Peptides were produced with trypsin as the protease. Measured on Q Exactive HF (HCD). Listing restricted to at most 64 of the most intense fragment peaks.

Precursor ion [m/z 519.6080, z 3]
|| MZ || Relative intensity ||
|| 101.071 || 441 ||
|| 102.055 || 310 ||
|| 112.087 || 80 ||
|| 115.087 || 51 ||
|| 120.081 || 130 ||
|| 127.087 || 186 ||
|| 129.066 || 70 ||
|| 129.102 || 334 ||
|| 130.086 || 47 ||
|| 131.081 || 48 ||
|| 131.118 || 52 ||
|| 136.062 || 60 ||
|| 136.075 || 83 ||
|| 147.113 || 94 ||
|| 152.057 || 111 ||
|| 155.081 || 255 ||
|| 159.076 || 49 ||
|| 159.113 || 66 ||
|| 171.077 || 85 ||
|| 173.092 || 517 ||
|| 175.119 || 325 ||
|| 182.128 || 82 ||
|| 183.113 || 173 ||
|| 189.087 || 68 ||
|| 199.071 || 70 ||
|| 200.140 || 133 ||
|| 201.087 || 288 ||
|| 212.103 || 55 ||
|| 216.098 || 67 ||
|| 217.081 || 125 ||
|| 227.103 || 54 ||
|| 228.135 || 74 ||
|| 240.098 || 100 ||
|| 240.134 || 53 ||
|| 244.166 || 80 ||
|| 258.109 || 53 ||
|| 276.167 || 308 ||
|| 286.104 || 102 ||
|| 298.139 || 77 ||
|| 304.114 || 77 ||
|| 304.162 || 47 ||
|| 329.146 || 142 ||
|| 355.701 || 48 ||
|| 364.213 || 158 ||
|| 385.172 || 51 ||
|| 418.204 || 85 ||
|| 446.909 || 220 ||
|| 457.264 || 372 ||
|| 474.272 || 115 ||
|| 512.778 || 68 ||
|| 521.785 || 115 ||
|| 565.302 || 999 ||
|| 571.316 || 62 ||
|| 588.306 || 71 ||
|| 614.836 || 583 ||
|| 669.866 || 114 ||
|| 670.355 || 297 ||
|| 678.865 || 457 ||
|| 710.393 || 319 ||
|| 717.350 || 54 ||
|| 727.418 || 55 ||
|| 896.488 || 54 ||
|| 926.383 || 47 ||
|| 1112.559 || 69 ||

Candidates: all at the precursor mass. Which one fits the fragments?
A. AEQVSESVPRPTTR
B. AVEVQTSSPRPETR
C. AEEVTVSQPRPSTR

A
b and y ions matched: 12 for A, 2 for B and 4 for C.

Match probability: 0.99
What each peak is: 175.119 = y1+, 276.167 = y2+, 474.272 = y4+, 727.418 = y6+, 364.213 = y6++, 457.264 = y8++, 521.785 = y9++, 565.302 = y10++, 614.836 = y11++, 678.865 = y12++, 201.087 = b2+, 329.146 = b3+, 710.393 = y6-NH3+, 355.701 = y6-NH3++, 896.488 = y8-NH3+, 512.778 = y9-H2O++, 669.866 = y12-H2O++, 670.355 = y12-NH3++, 173.092 = a2+, 189.087 = int. SE-CO, 199.071 = int. SE-H2O, 200.140 = int. QV-CO, 217.081 = int. SE, 228.135 = int. QV, 240.098 = int. EQ-H2O, 258.109 = int. EQ, 286.104 = int. SES-H2O, 304.114 = int. SES, 101.071 = immonium Q, 102.055 = immonium E, 112.087 = immonium R-NH3